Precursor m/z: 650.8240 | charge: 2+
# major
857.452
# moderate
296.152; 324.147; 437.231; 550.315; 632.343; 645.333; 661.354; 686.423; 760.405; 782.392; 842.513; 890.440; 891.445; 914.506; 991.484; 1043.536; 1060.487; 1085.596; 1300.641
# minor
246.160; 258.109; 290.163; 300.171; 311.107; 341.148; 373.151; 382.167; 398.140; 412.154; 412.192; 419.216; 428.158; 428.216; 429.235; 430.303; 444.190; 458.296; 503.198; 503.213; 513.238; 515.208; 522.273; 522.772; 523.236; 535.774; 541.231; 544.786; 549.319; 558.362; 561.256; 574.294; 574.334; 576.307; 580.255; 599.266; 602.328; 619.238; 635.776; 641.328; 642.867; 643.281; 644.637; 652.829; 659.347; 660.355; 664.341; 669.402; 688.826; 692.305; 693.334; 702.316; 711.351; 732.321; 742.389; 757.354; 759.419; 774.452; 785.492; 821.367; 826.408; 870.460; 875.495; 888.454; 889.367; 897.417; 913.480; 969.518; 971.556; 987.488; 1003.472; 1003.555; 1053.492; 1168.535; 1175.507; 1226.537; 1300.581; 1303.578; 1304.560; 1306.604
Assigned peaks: 458.30 y4; 632.34 y5; 760.41 y6; 857.45 y7; 429.24 y7^2; 1043.54 y8; 522.27 y8^2; 258.11 b2; 444.19 b3; 742.39 y6-H2O; 523.24 b4-H2O; 1300.64 parent; 711.35 int(PQC[+71.0371]PTI)
Likeliest peptide: EQWPQC[+71.0371]PTIK (prob. 99%)
Modifications: propionamide on C6 | Molecular formula: C58H89N15O17S | Error: +4.1 ppm | Bonds covered: 5 of 9 | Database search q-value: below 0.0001 | Protein: Cathepsin B (CTSB, P07858) | Location: 88-97 | Taxon: Homo sapiens | Measured neutral mass: 1299.633 Da

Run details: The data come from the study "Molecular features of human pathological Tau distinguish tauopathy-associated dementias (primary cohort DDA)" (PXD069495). The sample was taken from Homo sapiens. Sample conditions: material: cerebral cortex; clinical group: chronic traumatic encephalopathy; extract: sarkosyl-insoluble fraction. The digestion used trypsin. Instrument = timsTOF Pro.